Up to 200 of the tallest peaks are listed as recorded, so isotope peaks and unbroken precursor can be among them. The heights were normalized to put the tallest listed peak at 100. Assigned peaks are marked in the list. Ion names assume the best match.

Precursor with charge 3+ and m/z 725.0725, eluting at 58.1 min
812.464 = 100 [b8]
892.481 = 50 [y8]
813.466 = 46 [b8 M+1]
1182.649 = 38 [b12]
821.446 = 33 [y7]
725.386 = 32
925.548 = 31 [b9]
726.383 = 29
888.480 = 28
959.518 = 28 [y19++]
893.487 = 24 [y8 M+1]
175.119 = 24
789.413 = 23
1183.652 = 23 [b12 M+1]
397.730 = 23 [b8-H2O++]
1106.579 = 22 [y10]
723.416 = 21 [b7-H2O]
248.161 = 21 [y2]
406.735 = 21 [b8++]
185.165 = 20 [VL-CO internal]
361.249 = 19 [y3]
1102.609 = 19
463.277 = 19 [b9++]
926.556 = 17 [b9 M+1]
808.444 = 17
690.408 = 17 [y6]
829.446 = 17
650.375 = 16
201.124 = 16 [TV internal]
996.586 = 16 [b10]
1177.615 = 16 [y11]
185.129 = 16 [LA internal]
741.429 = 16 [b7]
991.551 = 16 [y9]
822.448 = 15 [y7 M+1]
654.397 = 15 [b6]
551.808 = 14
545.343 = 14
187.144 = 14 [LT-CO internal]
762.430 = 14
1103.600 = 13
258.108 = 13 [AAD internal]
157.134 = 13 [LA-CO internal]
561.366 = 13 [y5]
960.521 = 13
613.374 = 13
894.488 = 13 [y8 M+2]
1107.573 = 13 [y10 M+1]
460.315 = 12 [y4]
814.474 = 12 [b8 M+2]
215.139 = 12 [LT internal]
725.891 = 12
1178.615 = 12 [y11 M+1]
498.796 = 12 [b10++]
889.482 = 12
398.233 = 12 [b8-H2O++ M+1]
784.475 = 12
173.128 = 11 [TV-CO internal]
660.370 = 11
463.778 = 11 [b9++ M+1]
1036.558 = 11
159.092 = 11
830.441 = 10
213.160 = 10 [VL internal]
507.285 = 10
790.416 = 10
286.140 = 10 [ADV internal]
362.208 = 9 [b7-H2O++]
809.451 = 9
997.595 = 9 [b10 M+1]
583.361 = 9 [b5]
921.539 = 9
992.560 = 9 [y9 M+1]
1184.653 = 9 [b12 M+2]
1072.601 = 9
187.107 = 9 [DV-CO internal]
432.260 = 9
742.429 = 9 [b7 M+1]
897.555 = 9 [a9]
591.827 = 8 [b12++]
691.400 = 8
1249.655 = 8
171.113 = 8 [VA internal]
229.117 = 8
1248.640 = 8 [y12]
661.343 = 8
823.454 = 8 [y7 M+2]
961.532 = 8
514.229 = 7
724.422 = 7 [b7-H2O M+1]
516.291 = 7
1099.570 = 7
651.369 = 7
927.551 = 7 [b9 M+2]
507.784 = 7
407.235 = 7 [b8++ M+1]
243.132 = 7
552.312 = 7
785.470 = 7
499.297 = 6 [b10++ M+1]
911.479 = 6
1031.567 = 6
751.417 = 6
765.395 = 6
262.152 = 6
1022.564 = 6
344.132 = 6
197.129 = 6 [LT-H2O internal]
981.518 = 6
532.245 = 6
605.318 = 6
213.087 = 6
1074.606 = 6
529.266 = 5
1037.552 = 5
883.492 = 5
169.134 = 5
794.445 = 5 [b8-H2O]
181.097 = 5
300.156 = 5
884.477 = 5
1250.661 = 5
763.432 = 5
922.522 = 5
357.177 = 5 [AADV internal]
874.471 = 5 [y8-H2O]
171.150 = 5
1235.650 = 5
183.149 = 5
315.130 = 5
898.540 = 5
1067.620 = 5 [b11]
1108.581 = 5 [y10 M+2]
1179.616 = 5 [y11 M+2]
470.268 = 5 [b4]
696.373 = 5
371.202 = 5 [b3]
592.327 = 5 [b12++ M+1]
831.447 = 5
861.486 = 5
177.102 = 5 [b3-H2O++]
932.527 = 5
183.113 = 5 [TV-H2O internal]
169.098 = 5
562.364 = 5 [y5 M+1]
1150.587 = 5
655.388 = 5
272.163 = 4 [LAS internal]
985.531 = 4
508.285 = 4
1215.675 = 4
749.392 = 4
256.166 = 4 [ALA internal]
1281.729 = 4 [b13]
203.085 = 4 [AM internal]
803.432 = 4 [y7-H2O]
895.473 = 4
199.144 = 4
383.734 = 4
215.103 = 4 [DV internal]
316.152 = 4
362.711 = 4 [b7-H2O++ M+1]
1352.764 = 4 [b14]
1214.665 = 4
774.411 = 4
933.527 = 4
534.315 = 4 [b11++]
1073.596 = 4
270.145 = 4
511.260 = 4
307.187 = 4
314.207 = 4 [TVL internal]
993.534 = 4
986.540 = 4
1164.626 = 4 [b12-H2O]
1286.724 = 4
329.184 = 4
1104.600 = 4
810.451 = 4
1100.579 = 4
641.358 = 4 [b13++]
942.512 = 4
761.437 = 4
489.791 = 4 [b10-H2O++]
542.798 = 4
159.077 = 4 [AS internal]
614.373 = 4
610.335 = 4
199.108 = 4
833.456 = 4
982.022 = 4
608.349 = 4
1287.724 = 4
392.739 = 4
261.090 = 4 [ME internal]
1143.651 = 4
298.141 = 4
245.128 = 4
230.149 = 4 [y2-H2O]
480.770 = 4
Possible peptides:
1. VRDVLASALAADVAMETVLTK [0.90]
Mods: none; Calculated mass: 2172.1824 Da; Precursor error: +6.1 ppm; Explained intensity: 58%; Bond coverage: 18 of 20; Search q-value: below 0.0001; From protein: DAGKc domain-containing protein (FRAAL5995, Q0RD54); Residues whose order the peaks leave open: V1-R2, T20-K21

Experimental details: Sample species: Frankia alni ACN14a. Sample details: strain: ACN14a. The sample was digested using trypsin. MS used: Q Exactive.